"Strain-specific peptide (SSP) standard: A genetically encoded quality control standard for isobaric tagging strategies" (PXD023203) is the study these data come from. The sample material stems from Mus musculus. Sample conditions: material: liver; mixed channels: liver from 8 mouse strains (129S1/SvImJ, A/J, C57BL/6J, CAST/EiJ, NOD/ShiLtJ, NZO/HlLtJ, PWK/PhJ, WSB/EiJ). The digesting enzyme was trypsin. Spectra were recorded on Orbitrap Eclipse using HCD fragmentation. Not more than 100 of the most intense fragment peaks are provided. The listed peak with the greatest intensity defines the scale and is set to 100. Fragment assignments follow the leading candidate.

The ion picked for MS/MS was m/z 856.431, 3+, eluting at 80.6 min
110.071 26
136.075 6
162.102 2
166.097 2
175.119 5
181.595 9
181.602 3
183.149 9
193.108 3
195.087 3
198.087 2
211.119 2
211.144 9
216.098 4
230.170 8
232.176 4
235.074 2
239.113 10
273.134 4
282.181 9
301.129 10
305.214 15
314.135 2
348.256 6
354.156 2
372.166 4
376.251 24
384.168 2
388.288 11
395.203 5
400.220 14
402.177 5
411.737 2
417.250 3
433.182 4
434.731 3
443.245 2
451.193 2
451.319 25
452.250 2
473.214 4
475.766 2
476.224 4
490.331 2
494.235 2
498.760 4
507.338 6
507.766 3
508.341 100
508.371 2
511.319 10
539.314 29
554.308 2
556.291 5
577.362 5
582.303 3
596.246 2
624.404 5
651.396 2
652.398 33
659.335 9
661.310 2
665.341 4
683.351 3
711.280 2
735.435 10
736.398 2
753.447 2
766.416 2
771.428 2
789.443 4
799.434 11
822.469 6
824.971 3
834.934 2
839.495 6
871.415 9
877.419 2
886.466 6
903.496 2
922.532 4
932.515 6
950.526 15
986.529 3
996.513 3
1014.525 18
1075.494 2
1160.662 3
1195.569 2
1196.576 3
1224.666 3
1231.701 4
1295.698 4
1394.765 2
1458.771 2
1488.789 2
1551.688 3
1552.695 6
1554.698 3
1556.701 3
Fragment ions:
451.319 y1
508.341 y2
659.335 y3
871.415 y5
376.251 b1
539.314 b2
652.398 b3
799.434 b4
886.466 b5
1014.525 b6
1224.666 b8
1295.698 b9
1458.771 b10
490.331 y2-H2O
735.435 b4-CH4SO
822.469 b5-CH4SO
950.526 b6-CH4SO
996.513 b6-H2O
1160.662 b8-CH4SO
1231.701 b9-CH4SO
1394.765 b10-CH4SO
348.256 a1
511.319 a2
624.404 a3
986.529 a6
183.149 PL-CO internal
198.087 SQ-H2O internal
211.119 HT-CO internal
211.144 PL internal
216.098 SQ internal
235.074 M(+15.99)S internal
239.113 HT internal
273.134 YH-CO internal
282.181 PLA internal
301.129 YH internal
314.135 TPD internal
372.166 AYH internal
384.168 YHT-H2O internal
402.177 YHT internal
451.193 HTPD internal
473.214 AYHT internal
582.303 PLAYH internal
683.351 PLAYHT internal
110.071 imm. H
136.075 imm. Y
305.214 whole tag
Match: (+304.21)-AYLM(+15.99)SQPLAYHTPDC(+47.98)GK(+304.21) - 0.90
Modifications: a TMTpro tag on the N-terminus, oxidation on M4, trioxidation on C15 and a TMTpro tag on K17
Formula: C100[13C]14H177N23[15N]4O35S2
Monoisotopic mass: 2566.2693 Da
Neutral mass: 2566.271 Da